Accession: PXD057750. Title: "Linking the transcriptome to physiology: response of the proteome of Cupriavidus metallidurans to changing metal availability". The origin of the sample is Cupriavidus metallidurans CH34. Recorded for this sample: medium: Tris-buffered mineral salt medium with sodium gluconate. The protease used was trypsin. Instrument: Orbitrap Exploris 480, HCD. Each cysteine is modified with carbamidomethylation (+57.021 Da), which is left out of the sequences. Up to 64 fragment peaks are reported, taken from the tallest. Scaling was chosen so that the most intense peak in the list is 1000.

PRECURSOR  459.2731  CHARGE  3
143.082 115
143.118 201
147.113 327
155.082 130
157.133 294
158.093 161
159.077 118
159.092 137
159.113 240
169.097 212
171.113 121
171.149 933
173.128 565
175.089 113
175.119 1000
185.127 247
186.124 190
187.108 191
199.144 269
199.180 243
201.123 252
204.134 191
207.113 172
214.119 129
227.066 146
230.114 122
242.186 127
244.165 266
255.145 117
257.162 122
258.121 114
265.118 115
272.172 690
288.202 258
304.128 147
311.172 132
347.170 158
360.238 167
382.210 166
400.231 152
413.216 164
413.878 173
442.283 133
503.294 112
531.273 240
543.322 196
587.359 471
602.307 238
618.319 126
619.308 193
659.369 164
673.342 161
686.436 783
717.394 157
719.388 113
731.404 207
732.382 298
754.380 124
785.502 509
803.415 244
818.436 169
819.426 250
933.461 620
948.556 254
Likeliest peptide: VVAGTYVVQVGKR
Probability correct: 0.99
Not ruled out: n/a
Monoisotopic mass: 1374.7983 Da
Error: -0.6 ppm
Intensity explained: 31%
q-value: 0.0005
Precursor neutral mass: 1374.797 Da
Stretches of unproven order: A3-T5, Q9-V10, G11-K12
Peak annotations:
- 175.119: y1 +R
- 360.238: y3 +GK
- 587.359: y5 +QV
- 686.436: y6 +V
- 785.502: y7 +V
- 948.556: y8 +Y
- 199.144: b2 +VV
- 158.093: y1-NH3
- 442.283: y4-NH3
- 171.149: a2
- 242.186: a3
- 230.114: int AGT